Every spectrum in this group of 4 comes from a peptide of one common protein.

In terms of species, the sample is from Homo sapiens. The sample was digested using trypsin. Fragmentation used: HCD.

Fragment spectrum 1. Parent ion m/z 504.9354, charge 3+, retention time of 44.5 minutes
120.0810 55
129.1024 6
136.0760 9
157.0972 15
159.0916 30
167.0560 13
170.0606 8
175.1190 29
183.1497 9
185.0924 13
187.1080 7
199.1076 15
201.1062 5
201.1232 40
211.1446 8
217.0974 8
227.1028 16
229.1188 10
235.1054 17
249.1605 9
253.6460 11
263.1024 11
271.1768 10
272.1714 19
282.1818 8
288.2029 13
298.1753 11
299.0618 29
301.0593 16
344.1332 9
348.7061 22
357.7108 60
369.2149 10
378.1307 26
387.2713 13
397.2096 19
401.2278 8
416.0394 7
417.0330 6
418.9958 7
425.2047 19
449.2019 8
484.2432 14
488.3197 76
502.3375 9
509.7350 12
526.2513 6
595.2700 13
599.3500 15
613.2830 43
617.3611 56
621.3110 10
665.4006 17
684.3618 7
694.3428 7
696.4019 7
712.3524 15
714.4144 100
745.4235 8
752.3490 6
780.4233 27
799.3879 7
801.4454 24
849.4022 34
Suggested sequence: SPLAN(+0.98)EVSPETVLR
Assignment confidence: 99%
Ion assignments:
120.0810 55 n/a
129.1024 6 n/a
136.0760 9 n/a
157.0972 15 a2
159.0916 30 n/a
167.0560 13 n/a
170.0606 8 n/a
175.1190 29 y1
183.1497 9 int. PL-CO
185.0924 13 b2
187.1080 7 int. VS
199.1076 15 int. PE-CO
201.1062 5 n/a
201.1232 40 int. TV
211.1446 8 int. PL
217.0974 8 n/a
227.1028 16 int. PE
229.1188 10 int. EV
235.1054 17 n/a
249.1605 9 n/a
253.6460 11 n/a
263.1024 11 n/a
271.1768 10 y2-NH3
272.1714 19 n/a
282.1818 8 int. PLA
288.2029 13 y2
298.1753 11 b3
299.0618 29 n/a
301.0593 16 n/a
344.1332 9 n/a
348.7061 22 y6-H2O^2+
357.7108 60 y6^2+
369.2149 10 b4
378.1307 26 n/a
387.2713 13 y3
397.2096 19 int. PLAN(+0.98)
401.2278 8 y7^2+
416.0394 7 n/a
417.0330 6 n/a
418.9958 7 n/a
425.2047 19 n/a
449.2019 8 n/a
484.2432 14 b5
488.3197 76 y4
502.3375 9 n/a
509.7350 12 n/a
526.2513 6 int. PLAN(+0.98)E
595.2700 13 b6-H2O
599.3500 15 y5-H2O
613.2830 43 b6
617.3611 56 y5
621.3110 10 n/a
665.4006 17 n/a
684.3618 7 n/a
694.3428 7 b7-H2O
696.4019 7 y6-H2O
712.3524 15 b7
714.4144 100 y6
745.4235 8 n/a
752.3490 6 n/a
780.4233 27 n/a
799.3879 7 b8
801.4454 24 y7
849.4022 34 n/a

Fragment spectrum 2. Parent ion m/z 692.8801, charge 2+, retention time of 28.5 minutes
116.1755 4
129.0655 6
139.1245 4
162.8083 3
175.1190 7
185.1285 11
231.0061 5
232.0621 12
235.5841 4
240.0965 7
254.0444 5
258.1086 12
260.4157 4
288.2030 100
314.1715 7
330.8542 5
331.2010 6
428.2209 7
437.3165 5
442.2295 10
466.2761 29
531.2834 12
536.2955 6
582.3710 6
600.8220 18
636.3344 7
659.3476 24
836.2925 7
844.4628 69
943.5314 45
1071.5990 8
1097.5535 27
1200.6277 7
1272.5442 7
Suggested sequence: LAEQVGKQAGDLR
Assignment confidence: 99%
Ion assignments:
116.1755 4 n/a
129.0655 6 int. AG
139.1245 4 n/a
162.8083 3 n/a
175.1190 7 y1
185.1285 11 b2
231.0061 5 n/a
232.0621 12 n/a
235.5841 4 n/a
240.0965 7 int. EQ-H2O
254.0444 5 n/a
258.1086 12 int. EQ
260.4157 4 n/a
288.2030 100 y2
314.1715 7 b3
330.8542 5 n/a
331.2010 6 n/a
428.2209 7 n/a
437.3165 5 n/a
442.2295 10 b4
466.2761 29 n/a
531.2834 12 y5
536.2955 6 y10^2+
582.3710 6 n/a
600.8220 18 y11^2+
636.3344 7 y12^2+
659.3476 24 y6
836.2925 7 n/a
844.4628 69 y8
943.5314 45 y9
1071.5990 8 y10
1097.5535 27 b11
1200.6277 7 y11
1272.5442 7 n/a

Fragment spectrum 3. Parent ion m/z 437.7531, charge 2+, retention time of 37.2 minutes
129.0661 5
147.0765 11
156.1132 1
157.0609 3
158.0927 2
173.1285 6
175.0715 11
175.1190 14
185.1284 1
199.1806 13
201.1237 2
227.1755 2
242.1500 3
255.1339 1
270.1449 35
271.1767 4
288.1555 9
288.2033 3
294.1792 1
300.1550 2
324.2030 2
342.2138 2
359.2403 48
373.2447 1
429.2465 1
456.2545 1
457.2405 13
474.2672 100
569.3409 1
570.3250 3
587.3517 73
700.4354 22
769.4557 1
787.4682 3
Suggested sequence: SSLIN(+0.98)ALR
Assignment confidence: 99%
Ion assignments:
129.0661 5 n/a
147.0765 11 a2
156.1132 1 n/a
157.0609 3 b2-H2O
158.0927 2 y1-NH3
173.1285 6 int. SL-CO
175.0715 11 b2
175.1190 14 y1
185.1284 1 int. AL
199.1806 13 int. LI-CO
201.1237 2 int. SL
227.1755 2 int. LI
242.1500 3 n/a
255.1339 1 n/a
270.1449 35 b3-H2O
271.1767 4 y2-NH3
288.1555 9 b3
288.2033 3 y2
294.1792 1 y5^2+
300.1550 2 int. IN(+0.98)A
324.2030 2 n/a
342.2138 2 y3-NH3
359.2403 48 y3
373.2447 1 n/a
429.2465 1 n/a
456.2545 1 y4-H2O
457.2405 13 y4-NH3
474.2672 100 y4
569.3409 1 n/a
570.3250 3 y5-NH3
587.3517 73 y5
700.4354 22 y6
769.4557 1 y7-H2O
787.4682 3 y7

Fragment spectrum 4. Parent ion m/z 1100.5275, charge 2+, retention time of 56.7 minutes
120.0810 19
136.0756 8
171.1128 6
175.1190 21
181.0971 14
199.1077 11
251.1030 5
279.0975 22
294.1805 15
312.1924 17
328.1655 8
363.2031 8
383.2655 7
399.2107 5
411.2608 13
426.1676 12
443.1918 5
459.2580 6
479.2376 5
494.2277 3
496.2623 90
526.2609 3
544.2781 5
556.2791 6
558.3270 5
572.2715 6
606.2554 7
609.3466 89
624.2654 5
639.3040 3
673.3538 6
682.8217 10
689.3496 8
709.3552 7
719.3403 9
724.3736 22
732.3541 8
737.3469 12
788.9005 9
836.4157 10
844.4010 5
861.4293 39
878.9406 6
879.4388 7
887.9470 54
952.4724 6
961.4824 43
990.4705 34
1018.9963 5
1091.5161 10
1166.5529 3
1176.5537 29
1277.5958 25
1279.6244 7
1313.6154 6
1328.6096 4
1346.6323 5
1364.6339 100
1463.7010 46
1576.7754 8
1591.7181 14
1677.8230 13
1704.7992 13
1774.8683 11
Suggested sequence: YDFPTLVSTWEHDLPSHR
Assignment confidence: 99%
Ion assignments:
120.0810 19 immonium F
136.0756 8 immonium Y
171.1128 6 int. PT-CO
175.1190 21 y1
181.0971 14 int. PT-H2O
199.1077 11 int. PT
251.1030 5 a2
279.0975 22 b2
294.1805 15 int. PTL-H2O
312.1924 17 int. PTL
328.1655 8 n/a
363.2031 8 n/a
383.2655 7 n/a
399.2107 5 y3
411.2608 13 int. PTLV
426.1676 12 b3
443.1918 5 n/a
459.2580 6 int. FPTL
479.2376 5 y4-NH3
494.2277 3 n/a
496.2623 90 y4
526.2609 3 n/a
544.2781 5 n/a
556.2791 6 n/a
558.3270 5 n/a
572.2715 6 n/a
606.2554 7 b5-H2O
609.3466 89 y5
624.2654 5 b5
639.3040 3 y10^2+
673.3538 6 n/a
682.8217 10 y11^2+
689.3496 8 n/a
709.3552 7 a6
719.3403 9 b6-H2O
724.3736 22 y6
732.3541 8 y12^2+
737.3469 12 b6
788.9005 9 y13^2+
836.4157 10 b7
844.4010 5 y7-NH3
861.4293 39 y7
878.9406 6 y15-H2O^2+
879.4388 7 y15-NH3^2+
887.9470 54 y15^2+
952.4724 6 y16-H2O^2+
961.4824 43 y16^2+
990.4705 34 y8
1018.9963 5 y17^2+
1091.5161 10 precursor-H2O^2+
1166.5529 3 n/a
1176.5537 29 y9
1277.5958 25 y10
1279.6244 7 n/a
1313.6154 6 n/a
1328.6096 4 n/a
1346.6323 5 y11-H2O
1364.6339 100 y11
1463.7010 46 y12
1576.7754 8 y13
1591.7181 14 b13
1677.8230 13 y14
1704.7992 13 b14
1774.8683 11 y15

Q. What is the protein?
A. Interferon-inducible GTPase 5 (IRGC, Q6NXR0).

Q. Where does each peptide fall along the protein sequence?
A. SSLINALR (68-75), YDFPTLVSTWEHDLPSHR (223-240), LAEQVGKQAGDLR (315-327), SPLANEVSPETVLR (332-345).

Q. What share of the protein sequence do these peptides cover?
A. Covered: 53 of 463 residues = 11%.